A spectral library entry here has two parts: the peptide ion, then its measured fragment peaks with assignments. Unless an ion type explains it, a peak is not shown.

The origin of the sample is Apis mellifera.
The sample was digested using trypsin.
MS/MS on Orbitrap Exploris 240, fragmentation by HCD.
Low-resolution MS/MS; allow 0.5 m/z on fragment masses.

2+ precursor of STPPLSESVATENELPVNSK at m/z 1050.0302
(147.22,61) [y(1)]
(234.22,112) [y(2)]
(331.25,86) [y(3)-NH3]
(348.21,274) [y(3)]
(447.29,59) [y(4)]
(496.33,60) [b(5)]
(526.34,103) [y(5)-H2O]
(544.43,999) [y(5)]
(545.35,320) [y(5) 13C]
(657.48,117) [y(6)]
(781.50,89) [b(8)-H2O]
(956.11,111) [y(18)^2]
(1130.64,62) [y(10)]
(1201.74,100) [y(11)]
(1202.72,63) [y(11) 13C]
P(correct): 0.99

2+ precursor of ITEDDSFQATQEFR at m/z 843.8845
(175.22,732) [y(1)]
(187.22,999) [a(2)]
(197.15,594) [b(2)-H2O]
(215.21,521) [b(2)]
(322.28,552) [y(2)]
(326.26,273) [b(3)-H2O]
(451.29,301) [y(3)]
(579.39,371) [y(4)]
(680.37,460) [y(5)]
(751.46,688) [y(6)]
(879.52,629) [y(7)]
(1026.57,335) [y(8)]
(1113.61,302) [y(9)]
P(correct): 0.99

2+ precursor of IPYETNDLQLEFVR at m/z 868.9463
(136.12,999) [imm(Y)]
(175.23,628) [y(1)]
(183.17,411) [a(2)]
(211.19,423) [b(2)]
(274.18,218) [y(2)]
(421.17,347) [y(3)]
(550.30,342) [y(4)]
(663.43,422) [y(5)]
(791.53,375) [y(6)]
(904.55,600) [y(7)]
(905.53,270) [y(7) 13C]
(1019.66,270) [y(8)]
(1133.70,350) [y(9)]
(1234.77,827) [y(10)]
(1235.78,354) [y(10) 13C]
(1363.91,626) [y(11)]
(1364.85,437) [y(11) 13C]
(1526.94,522) [y(12)]
(1527.84,439) [y(12) 13C]
P(correct): 0.99

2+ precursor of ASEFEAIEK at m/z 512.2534
(120.22,983) [imm(F)]
(129.24,709) [y(1)-H2O]
(141.14,332) [b(2)-H2O]
(147.20,525) [y(1)]
(159.16,999) [b(2)]
(276.22,461) [y(2)]
(389.29,341) [y(3)]
(460.36,465) [y(4)]
(736.46,458) [y(6)]
P(correct): 0.99